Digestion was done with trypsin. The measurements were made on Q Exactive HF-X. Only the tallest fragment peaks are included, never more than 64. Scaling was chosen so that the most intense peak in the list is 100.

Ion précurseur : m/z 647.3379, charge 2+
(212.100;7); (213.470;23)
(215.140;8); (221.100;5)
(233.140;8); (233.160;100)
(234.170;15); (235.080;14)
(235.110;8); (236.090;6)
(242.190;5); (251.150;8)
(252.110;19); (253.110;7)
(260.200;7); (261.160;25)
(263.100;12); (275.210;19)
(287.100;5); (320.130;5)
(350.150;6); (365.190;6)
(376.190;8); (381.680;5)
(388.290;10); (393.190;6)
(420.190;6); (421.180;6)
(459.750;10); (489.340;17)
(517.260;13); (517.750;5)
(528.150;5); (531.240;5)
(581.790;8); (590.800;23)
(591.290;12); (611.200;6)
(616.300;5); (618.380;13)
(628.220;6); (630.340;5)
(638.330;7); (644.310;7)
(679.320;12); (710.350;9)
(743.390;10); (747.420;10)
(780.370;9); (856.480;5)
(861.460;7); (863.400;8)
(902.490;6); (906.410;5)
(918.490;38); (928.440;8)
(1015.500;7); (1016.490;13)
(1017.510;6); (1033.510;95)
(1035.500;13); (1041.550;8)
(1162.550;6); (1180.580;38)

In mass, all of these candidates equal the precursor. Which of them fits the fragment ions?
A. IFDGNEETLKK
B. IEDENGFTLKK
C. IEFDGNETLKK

Chosen: A (IFDGNEETLKK).

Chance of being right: 99%
Explained peaks:
215.14  int TL
261.16  b(2)
263.10  int FD
275.21  y(2)
287.10  int DGN
376.19  b(3)
388.29  y(3)
459.75  y(8)^2
489.34  y(4)
517.26  y(9)^2
581.79  y(10)-18^2
590.80  y(10)^2
618.38  y(5)
638.33  prec-18^2
747.42  y(6)
861.46  y(7)
918.49  y(8)
1015.50  y(9)-18
1016.49  y(9)-17
1033.51  y(9)
1180.58  y(10)